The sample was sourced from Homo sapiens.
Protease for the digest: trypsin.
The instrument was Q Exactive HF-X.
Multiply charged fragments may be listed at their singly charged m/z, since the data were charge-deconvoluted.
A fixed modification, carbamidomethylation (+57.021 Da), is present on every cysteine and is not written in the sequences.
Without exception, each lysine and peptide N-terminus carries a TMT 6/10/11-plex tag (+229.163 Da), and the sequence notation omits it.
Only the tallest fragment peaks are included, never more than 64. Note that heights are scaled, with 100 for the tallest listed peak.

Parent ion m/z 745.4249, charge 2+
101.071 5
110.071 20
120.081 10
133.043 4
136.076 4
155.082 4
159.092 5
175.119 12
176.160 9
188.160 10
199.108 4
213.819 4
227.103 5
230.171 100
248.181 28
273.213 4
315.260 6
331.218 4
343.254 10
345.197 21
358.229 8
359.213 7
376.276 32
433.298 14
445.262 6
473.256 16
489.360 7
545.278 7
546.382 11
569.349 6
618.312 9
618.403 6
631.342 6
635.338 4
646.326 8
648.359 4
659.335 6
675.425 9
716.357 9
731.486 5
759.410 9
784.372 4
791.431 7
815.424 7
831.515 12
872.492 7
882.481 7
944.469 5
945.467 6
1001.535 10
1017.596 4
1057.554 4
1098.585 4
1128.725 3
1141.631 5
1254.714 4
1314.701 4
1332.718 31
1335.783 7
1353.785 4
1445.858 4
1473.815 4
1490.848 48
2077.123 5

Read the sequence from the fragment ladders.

Since the precursor at m/z 745.4249 has charge 2+, its neutral mass is 1488.835 Da.

y-ion series, C-terminus onward, starting at 19.018 (water plus a proton):
y1 376.276: +357.258 = K(+229.16)
y2 433.298: +57.022 = G
y3 546.382: +113.084 = L/I
y4 675.425: +129.043 = E
y? 831.515: +156.090 = perhaps R, or G + V (order unknown)
y? 1017.596: +186.081 = W
Difference between MH+ and the last y ion: 472.25 = perhaps D + Q, or E + N, or G + W, after taking off the terminal +229.16 (order unknown)

Reading the b ions from the N-terminus, with a proton (1.007) as the start:
b1 345.197: +344.190 = D with the terminal +229.16
b2 473.256: +128.059 = Q
b3 659.335: +186.079 = W
b4 716.357: +57.022 = G
b5 815.424: +99.067 = V
b6 944.469: +129.045 = E
b7 1057.554: +113.085 = L/I
Interval from the last b ion to the full peptide (MH+ less H2O): 414.28 = perhaps G + K(+229.16) (order unknown)

The peptide matched here is DQWGVELGK; its mass is calculated as 1488.834 Da. Caveat: nothing in these steps tells L from I.

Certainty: 99%
What each peak is: {"101.071": "imm Q", "159.092": "imm W", "230.171": "cleaved tag", "345.197": "b1", "376.276": "y1", "433.298": "y2", "445.262": "a2", "473.256": "b2", "546.382": "y3", "631.342": "a3", "659.335": "b3", "675.425": "y4", "716.357": "b4", "815.424": "b5", "831.515": "y6", "944.469": "b6", "945.467": "b6 M+1", "1017.596": "y7", "1057.554": "b7"}